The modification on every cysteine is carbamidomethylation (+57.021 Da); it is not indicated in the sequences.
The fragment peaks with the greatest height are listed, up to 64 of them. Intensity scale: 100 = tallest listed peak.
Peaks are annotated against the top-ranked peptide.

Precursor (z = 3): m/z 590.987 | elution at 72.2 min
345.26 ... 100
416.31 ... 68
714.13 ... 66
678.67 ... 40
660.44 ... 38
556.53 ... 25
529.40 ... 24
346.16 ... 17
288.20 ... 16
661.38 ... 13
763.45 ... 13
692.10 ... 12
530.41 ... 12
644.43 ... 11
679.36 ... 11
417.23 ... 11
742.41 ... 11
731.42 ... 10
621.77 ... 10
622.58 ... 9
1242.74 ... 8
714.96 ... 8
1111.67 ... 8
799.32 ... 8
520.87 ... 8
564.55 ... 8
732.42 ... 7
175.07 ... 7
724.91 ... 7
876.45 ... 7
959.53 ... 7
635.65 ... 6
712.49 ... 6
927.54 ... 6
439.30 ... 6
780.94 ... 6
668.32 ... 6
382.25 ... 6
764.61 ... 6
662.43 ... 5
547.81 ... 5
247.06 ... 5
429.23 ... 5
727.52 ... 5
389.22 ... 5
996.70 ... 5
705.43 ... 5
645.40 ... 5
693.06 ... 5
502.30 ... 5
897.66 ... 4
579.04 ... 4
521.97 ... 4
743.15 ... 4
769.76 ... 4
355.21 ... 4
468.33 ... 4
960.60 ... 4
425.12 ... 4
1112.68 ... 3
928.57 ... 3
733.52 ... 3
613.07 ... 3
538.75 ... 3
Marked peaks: 175.07: y1 +R; 288.20: y2 +L; 345.26: y3 +G; 416.31: y4 +A; 529.40: y5 +L; 660.44: y6 +M; 731.42: y7 +A; 959.53: y9 +DL; 564.55: y11++ +PA; 429.23: b4; 644.43: b6 +TN; 927.54: b9 +PAD; 520.87: b10++ +L; 1111.67: b11 +A; 556.53: b11++; 1242.74: b12 +M; 678.67: b13++ +L; 714.13: b14++ +A; 742.41: b15++ +G; 621.77: b12++ or y12++; 417.23: y4 isotope; 645.40: b6 isotope; 661.38: y6 isotope; 928.57: b9 isotope; 960.60: y9 isotope; 1112.68: b11 isotope
Matches:
  LTDVTNPADLAMLAGLR, confident
Theoretical neutral mass: 1769.9346 Da
Bond coverage: 11 of 16
Observed mass: 1769.939 Da

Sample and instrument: Organism of origin: Cutibacterium granulosum DSM 20700. Proteins were digested with trypsin. Measured on Orbitrap Fusion Lumos (CID). Fragment tolerance: 0.5 m/z.